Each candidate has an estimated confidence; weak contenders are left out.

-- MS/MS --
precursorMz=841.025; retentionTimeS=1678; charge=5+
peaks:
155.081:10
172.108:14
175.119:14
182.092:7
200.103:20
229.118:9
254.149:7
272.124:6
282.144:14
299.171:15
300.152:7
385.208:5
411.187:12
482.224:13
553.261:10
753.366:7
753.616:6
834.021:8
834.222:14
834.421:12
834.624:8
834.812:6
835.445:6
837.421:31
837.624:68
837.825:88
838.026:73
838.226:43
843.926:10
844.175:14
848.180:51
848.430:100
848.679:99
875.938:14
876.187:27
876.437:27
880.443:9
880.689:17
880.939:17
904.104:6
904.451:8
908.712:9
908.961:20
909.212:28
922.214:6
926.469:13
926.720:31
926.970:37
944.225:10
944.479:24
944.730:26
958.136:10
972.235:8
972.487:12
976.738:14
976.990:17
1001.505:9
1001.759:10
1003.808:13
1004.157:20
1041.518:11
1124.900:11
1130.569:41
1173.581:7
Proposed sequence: QAVEAALEPGILHYQGVHKPWRYNWRYEGERYER (low)
Neutral mass: 4200.089 Da
Ion assignments: 837.83 is prec-NH3(5+) isotope | 838.03 is prec-NH3(5+) 2nd isotope | 837.62 is prec-NH3(5+) | 838.23 is prec-NH3(5+) 3rd isotope | 1130.57 is y26(3+) | 837.42 is prec-H2O(5+) | 200.10 is b2 | 299.17 is b3 | 282.14 is b3-NH3 | 172.11 is a2 | 175.12 is y1 | 482.22 is b5-NH3 | 1003.81 is y22(3+) | 411.19 is b4-NH3 | 1041.52 is y23(3+) | 958.14 is y21(3+) | 553.26 is b6-NH3 | 182.09 is b2-H2O | 1173.58 is y27(3+) | 272.12 is int. EAA | 385.21 is int. EAAL

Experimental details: Sample origin: Akkermansia muciniphila ATCC BAA-835. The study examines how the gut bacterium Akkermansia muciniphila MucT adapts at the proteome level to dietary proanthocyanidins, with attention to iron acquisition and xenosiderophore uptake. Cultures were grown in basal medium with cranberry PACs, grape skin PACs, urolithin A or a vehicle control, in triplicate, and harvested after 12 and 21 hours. Recorded for this sample: strain: MucT (ATCC BAA-835); material: cells; medium: basal medium; treatment: vehicle control; time: 21 h. Enzymatic digestion was performed using trypsin. Recorded with HCD fragmentation (instrument: Orbitrap Exploris 480).